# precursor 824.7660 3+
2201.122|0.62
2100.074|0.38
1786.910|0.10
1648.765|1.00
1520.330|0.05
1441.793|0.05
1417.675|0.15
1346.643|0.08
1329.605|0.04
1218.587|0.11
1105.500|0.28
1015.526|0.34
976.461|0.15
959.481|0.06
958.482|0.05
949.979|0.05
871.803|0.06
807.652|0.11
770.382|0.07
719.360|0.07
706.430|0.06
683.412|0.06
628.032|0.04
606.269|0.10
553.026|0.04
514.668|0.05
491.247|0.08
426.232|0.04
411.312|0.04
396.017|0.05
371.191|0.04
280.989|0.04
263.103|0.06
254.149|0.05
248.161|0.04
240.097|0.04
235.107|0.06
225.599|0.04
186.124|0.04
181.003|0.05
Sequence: ASITALEAK[+57.0215]IAQLEEQLDNETK [likely, 65%]; alternatively ASITALE[+57.0215]AKIAQLEEQLDNETK [unlikely, 10%]
Positional isomers that this scan does not fully resolve.
Measured neutral mass: 2471.276 Da
Assigned peaks for the first candidate:
ion	m/z
y2	248.161
y4	491.247
y5	606.269
y6	719.360
y8	976.461
y9	1105.500
y10	1218.587
y11	1346.643
y12	1417.675
y15	1786.910
y16++	958.482
y18	2100.074
y19	2201.122
y11-NH3	1329.605
y16-NH3++	949.979
b3-H2O	254.149
b5-H2O	426.232
int(QLE)	371.191

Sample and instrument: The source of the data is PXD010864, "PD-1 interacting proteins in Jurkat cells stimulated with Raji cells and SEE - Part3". Sample origin: Homo sapiens. Conditions of this sample: strain: Jurkat T cells with Raji B cells; material: cell lysate; extract: Strep-Tactin affinity purification of PD-1 complexes. Enzyme: trypsin. The instrument in this experiment was Orbitrap Fusion Lumos. Fragment peaks have been charge-reduced to 1+ wherever their charge could be determined.